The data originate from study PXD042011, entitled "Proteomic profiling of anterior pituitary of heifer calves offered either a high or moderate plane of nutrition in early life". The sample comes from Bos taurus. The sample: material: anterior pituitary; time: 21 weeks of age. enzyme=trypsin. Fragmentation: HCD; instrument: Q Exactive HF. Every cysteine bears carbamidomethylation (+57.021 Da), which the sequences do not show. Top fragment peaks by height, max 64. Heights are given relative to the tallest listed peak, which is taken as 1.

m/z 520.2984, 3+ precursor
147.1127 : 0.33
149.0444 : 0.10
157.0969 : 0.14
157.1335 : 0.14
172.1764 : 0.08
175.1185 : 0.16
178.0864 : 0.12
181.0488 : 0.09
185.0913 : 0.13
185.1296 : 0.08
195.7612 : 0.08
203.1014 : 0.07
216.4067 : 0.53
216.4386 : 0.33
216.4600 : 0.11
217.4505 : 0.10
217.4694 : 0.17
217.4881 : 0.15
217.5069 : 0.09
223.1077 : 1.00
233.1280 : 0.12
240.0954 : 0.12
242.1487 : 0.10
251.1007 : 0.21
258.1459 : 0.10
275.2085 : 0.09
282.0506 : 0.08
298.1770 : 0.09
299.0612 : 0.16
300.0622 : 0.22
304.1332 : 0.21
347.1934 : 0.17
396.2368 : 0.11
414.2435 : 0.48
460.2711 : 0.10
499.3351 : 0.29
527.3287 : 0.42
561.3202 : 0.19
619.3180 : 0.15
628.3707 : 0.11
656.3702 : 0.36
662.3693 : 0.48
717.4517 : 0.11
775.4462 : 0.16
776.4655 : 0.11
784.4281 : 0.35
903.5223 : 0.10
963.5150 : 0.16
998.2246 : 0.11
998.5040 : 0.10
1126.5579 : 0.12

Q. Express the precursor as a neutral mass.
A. Taking the proton mass 1.00728 off the m/z and then multiplying by 3 gives 1557.873 Da.

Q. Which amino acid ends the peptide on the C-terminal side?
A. Lysine, i.e. K.

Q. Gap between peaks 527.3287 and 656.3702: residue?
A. Peak-to-peak difference 129.0415; matches glutamate (E), residue mass 129.0426.

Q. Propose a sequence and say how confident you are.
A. RGLSIEQLTTLAEK, probability 0.99

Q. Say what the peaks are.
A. 147.1127 = y1, 258.1459 = y2-H2O, 347.1934 = y3, 396.2368 = b4-H2O, 414.2435 = b4, 460.2711 = y4, 499.3351 = a5, 527.3287 = b5, 561.3202 = y5, 628.3707 = a6, 656.3702 = b6, 662.3693 = y6, 775.4462 = y7, 784.4281 = b7, 903.5223 = y8

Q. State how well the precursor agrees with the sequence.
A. m/z (calc) = 520.2982; error = +0.5 ppm.